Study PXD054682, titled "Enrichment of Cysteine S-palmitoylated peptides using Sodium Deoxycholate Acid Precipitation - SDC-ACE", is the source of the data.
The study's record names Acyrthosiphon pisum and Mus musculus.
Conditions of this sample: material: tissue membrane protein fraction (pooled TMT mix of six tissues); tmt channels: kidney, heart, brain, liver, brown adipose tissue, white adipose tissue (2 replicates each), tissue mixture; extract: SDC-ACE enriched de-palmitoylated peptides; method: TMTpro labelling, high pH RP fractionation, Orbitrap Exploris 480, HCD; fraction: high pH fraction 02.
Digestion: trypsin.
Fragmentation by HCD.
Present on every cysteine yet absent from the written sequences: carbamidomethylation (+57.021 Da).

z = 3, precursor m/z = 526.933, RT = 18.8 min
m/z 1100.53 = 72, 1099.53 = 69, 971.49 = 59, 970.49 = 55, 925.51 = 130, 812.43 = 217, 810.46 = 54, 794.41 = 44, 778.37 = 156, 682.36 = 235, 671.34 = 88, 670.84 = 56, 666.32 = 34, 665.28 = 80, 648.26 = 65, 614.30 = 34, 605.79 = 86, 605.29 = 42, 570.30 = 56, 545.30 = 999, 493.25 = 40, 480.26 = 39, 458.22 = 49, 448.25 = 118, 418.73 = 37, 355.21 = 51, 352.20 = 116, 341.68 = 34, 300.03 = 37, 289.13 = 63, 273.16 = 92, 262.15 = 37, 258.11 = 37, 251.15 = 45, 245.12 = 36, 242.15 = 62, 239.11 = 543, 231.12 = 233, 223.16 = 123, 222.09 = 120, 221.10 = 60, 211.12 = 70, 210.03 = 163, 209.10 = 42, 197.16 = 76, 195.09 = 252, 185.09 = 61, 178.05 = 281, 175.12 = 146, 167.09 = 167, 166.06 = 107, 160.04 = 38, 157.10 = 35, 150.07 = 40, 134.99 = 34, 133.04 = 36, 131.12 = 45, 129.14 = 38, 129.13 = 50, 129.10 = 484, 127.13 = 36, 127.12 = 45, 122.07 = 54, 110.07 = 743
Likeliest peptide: THIQECKHPSVSR [0.99]
Modifications: only the fixed ones | Intensity explained: 57% | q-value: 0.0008 | From protein: Mucolipin-1 (Mcoln1, Q99J21) | Organism: Mus musculus | Observed mass: 1577.777 Da | Stretches of unproven order: S10-V11
Peaks accounted for:
110.07  imm(H)
133.04  imm(C(cam))
157.10  internal-PS-CO
175.12  y1
185.09  internal-PS
211.12  a2
221.10  b2-H2O
223.16  internal-HI-CO
239.11  b2
242.15  internal-IQ
245.12  y2-NH3
251.15  internal-HI
258.11  internal-QE
262.15  y2
273.16  y5^2
289.13  internal-CK
341.68  y6^2
352.20  b3
448.25  y4
480.26  b4
493.25  y12^3
545.30  y5
605.29  y10-H2O^2
605.79  y10-NH3^2
614.30  y10^2
670.84  y11^2
671.34  y11^2 isotope
682.36  y6
810.46  y7
970.49  y8
971.49  y8 isotope
1099.53  y9
1100.53  y9 isotope